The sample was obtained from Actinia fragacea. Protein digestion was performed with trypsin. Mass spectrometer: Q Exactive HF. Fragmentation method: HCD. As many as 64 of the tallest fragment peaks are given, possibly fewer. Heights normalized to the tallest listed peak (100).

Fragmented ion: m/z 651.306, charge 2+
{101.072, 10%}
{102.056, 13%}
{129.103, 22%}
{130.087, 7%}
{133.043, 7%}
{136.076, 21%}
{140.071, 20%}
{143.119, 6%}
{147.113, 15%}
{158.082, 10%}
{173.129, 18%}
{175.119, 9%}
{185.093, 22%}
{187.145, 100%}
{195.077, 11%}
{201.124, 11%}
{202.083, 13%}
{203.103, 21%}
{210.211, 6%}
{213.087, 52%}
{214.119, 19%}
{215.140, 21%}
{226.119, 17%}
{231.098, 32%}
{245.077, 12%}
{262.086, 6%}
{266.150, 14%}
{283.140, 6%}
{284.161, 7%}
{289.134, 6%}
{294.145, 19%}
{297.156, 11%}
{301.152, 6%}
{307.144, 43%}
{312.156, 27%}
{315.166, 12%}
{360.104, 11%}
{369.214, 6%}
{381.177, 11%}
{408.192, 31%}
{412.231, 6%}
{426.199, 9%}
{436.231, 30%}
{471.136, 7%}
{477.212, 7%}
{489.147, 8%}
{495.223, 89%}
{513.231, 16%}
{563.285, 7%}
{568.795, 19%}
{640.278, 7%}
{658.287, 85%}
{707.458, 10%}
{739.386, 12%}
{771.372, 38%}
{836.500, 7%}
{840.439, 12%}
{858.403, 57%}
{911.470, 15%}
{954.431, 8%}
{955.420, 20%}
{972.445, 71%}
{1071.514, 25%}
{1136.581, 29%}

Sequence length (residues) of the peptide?
It contains 11 residues.

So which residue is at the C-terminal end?
K, that is, lysine.

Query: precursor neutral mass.
1300.597 Da; that is (m/z − 1.00728) times 2.

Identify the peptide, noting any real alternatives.
ETVNSLYSTC(+57.02)K
Match confidence: very strong, 99%
Lower-ranked matches: n/a

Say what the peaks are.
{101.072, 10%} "unassigned"
{102.056, 13%} "a1"
{129.103, 22%} "y1-H2O"
{130.087, 7%} "y1-NH3"
{133.043, 7%} "imm(C(cam))"
{136.076, 21%} "imm(Y)"
{140.071, 20%} "unassigned"
{143.119, 6%} "unassigned"
{147.113, 15%} "y1"
{158.082, 10%} "unassigned"
{173.129, 18%} "TV-CO internal"
{175.119, 9%} "unassigned"
{185.093, 22%} "unassigned"
{187.145, 100%} "unassigned"
{195.077, 11%} "unassigned"
{201.124, 11%} "TV internal"
{202.083, 13%} "NS internal"
{203.103, 21%} "a2"
{210.211, 6%} "unassigned"
{213.087, 52%} "b2-H2O"
{214.119, 19%} "VN internal"
{215.140, 21%} "unassigned"
{226.119, 17%} "unassigned"
{231.098, 32%} "b2"
{245.077, 12%} "unassigned"
{262.086, 6%} "TC(+57.02) internal"
{266.150, 14%} "unassigned"
{283.140, 6%} "VNS-H2O internal"
{284.161, 7%} "unassigned"
{289.134, 6%} "y2-H2O"
{294.145, 19%} "unassigned"
{297.156, 11%} "TVN-H2O internal"
{301.152, 6%} "VNS internal"
{307.144, 43%} "y2"
{312.156, 27%} "b3-H2O"
{315.166, 12%} "TVN internal"
{360.104, 11%} "unassigned"
{369.214, 6%} "unassigned"
{381.177, 11%} "unassigned"
{408.192, 31%} "y3"
{412.231, 6%} "unassigned"
{426.199, 9%} "b4-H2O"
{436.231, 30%} "unassigned"
{471.136, 7%} "unassigned"
{477.212, 7%} "y4-H2O"
{489.147, 8%} "unassigned"
{495.223, 89%} "y4"
{513.231, 16%} "b5-H2O"
{563.285, 7%} "unassigned"
{568.795, 19%} "unassigned"
{640.278, 7%} "y5-H2O"
{658.287, 85%} "y5"
{707.458, 10%} "unassigned"
{739.386, 12%} "unassigned"
{771.372, 38%} "y6"
{836.500, 7%} "unassigned"
{840.439, 12%} "unassigned"
{858.403, 57%} "y7"
{911.470, 15%} "unassigned"
{954.431, 8%} "y8-H2O"
{955.420, 20%} "y8-NH3"
{972.445, 71%} "y8"
{1071.514, 25%} "y9"
{1136.581, 29%} "unassigned"
Looks chimeric with: TIEDEDLPQATGAAQHQK/3 at m/z 651.32, with 215.140 = b2; 412.231 = y3; 739.386 = y7; 911.470 = y9; 1136.581 = y11